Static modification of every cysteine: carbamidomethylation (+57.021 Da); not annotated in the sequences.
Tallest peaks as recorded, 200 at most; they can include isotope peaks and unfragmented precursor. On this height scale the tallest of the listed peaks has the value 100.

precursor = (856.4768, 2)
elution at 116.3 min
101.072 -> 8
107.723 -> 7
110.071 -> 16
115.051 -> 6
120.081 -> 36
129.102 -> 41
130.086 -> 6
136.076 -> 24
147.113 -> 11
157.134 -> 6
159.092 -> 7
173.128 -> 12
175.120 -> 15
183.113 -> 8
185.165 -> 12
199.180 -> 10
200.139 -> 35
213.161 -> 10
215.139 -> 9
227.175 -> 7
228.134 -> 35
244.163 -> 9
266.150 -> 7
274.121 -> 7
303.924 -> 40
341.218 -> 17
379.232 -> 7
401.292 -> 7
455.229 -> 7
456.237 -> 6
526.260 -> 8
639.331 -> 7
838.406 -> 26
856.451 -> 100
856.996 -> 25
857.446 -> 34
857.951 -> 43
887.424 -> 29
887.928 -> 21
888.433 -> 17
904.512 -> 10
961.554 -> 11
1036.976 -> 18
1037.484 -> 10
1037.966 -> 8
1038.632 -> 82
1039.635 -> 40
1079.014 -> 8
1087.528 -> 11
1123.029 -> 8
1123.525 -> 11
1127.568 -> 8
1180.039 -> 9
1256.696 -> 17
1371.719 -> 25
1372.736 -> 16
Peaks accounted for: 175.120 y1 +R | 401.292 y3 +LL | 1038.632 y9 | 1256.696 y11 +SM | 1371.719 y12 +D | 228.134 b2 +NL | 341.218 b3 +L | 526.260 b5-17 | 200.139 a2 | 101.072 Q immonium | 1039.635 y9 iso1
Candidate peptides:
1) NLLDSMPQDAIILLR, probability 90%
Mods: none
Share of listed intensity explained: 28%
Backbone bonds with an ion: 6 of 14
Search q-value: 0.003
Protein match: Protein O-mannosyl-transferase TMEM260 (Tmem260, Q8BMD6)
Protein positions: 421-435
Protein's organism: Mus musculus
Order not shown by the fragments: N1-L2, S5-M6, P7-I12

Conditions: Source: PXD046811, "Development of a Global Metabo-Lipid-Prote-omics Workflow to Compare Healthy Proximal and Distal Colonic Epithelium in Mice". Sample organism: Mus musculus. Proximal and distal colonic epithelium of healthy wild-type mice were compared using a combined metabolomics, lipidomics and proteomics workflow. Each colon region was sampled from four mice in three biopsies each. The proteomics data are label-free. The protease used was trypsin. MS instrument: Q Exactive HF-X | fragmentation: HCD.